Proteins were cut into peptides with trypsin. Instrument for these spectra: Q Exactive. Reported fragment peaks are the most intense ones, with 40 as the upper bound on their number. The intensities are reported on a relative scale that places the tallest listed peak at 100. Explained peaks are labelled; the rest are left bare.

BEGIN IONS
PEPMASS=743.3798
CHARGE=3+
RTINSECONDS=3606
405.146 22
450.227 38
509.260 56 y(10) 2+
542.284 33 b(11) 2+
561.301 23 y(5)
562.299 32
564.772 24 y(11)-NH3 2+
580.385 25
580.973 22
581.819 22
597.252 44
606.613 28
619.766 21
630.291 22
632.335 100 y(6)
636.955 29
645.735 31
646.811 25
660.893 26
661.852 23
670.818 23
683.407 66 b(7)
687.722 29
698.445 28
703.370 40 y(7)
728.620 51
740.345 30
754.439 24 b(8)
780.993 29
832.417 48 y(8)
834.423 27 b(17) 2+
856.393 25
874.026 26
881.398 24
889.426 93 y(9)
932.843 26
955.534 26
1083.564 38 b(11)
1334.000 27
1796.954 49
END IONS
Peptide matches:
1. AKLEAAVAEAEQQGEAALSDAR [high]
Chemical formula: C92H154N28O36
Calculated mass: 2227.1081 Da
Precursor error: +4.3 ppm
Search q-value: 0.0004
Order not fixed by the main ion series: A1-V7, E9-E11, L18-R22